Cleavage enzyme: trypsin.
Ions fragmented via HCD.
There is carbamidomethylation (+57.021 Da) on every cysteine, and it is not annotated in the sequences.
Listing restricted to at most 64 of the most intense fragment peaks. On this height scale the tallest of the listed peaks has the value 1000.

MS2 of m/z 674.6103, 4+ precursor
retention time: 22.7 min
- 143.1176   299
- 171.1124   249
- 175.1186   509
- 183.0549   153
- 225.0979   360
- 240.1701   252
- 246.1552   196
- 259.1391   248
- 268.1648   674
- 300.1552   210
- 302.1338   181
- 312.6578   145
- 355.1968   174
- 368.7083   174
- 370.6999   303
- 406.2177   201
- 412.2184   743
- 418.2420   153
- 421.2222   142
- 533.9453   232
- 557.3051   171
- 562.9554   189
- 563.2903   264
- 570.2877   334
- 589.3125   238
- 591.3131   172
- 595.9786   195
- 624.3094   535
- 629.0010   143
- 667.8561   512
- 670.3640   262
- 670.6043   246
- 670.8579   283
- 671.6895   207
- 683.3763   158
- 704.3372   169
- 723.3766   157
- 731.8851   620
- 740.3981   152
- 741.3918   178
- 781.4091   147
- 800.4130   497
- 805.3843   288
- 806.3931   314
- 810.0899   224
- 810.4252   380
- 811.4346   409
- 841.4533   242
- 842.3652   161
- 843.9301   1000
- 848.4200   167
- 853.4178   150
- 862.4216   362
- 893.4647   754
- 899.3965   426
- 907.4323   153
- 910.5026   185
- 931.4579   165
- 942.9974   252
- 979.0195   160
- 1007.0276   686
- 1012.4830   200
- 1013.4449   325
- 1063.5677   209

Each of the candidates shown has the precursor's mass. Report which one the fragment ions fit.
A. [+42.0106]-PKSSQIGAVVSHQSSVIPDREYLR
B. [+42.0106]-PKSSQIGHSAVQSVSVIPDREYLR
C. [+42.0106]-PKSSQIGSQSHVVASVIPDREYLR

Candidate A.

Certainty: 0.98
What each peak is:
143.1176  int IG-CO
171.1124  int IG
175.1186  y1+
225.0979  int SH
240.1701  a2+
268.1648  b2+
355.1968  b3+
368.7083  y5++
370.6999  b7++
406.2177  b8++
533.9453  y13+++
562.9554  y14+++
563.2903  y14+++ 13C
570.2877  b5+
595.9786  y15+++
629.0010  y16+++
667.8561  y11++
671.6895  y18+++
683.3763  b6+
731.8851  y12++
740.3981  b7+
800.4130  y13++
810.0899  y22+++
810.4252  y22+++ 13C
811.4346  b8+
843.9301  y14++
893.4647  y15++
910.5026  b9+
931.4579  y7-NH3+
942.9974  y16++
1007.0276  y18++
1063.5677  y19++